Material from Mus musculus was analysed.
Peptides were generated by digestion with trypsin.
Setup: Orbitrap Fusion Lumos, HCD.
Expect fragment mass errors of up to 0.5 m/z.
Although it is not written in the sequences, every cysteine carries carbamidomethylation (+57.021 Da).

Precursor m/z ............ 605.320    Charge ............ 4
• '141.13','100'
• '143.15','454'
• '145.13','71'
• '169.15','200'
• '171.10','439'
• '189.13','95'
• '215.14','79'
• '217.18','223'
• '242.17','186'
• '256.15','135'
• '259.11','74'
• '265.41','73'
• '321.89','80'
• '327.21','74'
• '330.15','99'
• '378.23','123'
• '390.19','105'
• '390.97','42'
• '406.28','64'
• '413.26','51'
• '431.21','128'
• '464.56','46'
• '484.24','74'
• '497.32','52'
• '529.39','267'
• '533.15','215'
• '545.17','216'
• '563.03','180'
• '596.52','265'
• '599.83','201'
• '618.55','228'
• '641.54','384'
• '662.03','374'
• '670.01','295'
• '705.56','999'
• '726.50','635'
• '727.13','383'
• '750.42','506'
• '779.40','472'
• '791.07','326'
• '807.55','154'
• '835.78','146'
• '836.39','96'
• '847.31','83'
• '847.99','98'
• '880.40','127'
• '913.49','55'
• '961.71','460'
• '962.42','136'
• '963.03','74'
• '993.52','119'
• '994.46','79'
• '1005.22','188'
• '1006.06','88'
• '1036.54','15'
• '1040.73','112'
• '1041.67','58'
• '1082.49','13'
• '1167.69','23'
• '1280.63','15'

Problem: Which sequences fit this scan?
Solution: GIAPASPMLGNAGNPNKADIPERK
Confidence: 99%

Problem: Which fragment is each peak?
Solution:
529.39: y4
265.41: y4++
321.89: y5++
1167.69: y10
670.01: y12++
705.56: y13++
791.07: y15++
847.31: y16++
961.71: y18++
1005.22: y19++
1040.73: y20++
726.50: y21+++
750.42: y22+++
171.10: b2
242.17: b3
497.32: b6
143.15: a2
641.54: y18+++ or y11++
880.40: b19-NH3++ or b19-H2O++

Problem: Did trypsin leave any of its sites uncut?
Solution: 2, namely after K17 and R23.

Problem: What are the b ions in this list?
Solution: b2, b3 and b6.

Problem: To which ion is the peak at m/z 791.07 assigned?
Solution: At m/z 791.07: y15++, corresponding to the last 15 residues (GNAGNPNKADIPERK), charge 2+.